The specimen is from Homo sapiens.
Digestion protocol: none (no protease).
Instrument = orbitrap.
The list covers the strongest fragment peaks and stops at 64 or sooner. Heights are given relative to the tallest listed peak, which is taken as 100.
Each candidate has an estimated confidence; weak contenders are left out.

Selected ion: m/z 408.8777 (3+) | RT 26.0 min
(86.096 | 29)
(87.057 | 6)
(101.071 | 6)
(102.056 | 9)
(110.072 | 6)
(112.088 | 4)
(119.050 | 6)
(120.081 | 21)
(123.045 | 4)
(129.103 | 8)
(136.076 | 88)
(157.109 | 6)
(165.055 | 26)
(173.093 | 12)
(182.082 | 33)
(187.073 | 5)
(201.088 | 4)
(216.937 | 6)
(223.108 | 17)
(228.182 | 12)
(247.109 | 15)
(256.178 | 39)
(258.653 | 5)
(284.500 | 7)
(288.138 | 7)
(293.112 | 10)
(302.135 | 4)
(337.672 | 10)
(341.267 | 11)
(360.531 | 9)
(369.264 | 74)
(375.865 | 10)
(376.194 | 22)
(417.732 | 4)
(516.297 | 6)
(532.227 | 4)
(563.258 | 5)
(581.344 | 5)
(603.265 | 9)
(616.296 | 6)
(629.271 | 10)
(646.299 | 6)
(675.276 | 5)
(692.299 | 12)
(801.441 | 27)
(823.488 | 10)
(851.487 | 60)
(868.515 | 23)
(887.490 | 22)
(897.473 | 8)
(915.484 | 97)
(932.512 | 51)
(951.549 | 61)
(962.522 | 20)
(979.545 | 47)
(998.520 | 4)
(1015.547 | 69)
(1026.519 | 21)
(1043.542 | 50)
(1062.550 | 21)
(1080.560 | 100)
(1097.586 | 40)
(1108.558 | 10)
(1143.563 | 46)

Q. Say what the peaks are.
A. [(182.08, "y1 +Y"), (256.18, "b2 +RV"), (369.26, "b3 +L"), (516.30, "b4 +M[+15.9949]"), (258.65, "b4 2+"), (801.44, "b6 +ER"), (915.48, "b7 +N"), (1043.54, "b8 +Q"), (293.11, "y2-NH3"), (563.26, "y4-NH3"), (692.30, "y5-NH3"), (581.34, "b5-CH4SO"), (851.49, "b7-CH4SO"), (897.47, "b7-H2O"), (979.55, "b8-CH4SO"), (1026.52, "b8-NH3"), (228.18, "a2"), (341.27, "a3"), (887.49, "a7"), (1015.55, "a8"), (86.10, "immonium L/I"), (87.06, "immonium N"), (101.07, "immonium Q"), (102.06, "immonium E"), (112.09, "immonium R-NH3"), (136.08, "immonium Y")]

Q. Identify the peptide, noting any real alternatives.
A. {"RVLM[+15.9949]ERNQY": "99%"}

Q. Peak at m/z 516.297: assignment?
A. The ion observed at m/z 516.297 is b4. It represents the first 4 residues (RVLM), charge 1+.

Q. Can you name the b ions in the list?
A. b2, b3, b4, b6, b7 and b8.

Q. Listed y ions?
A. y1.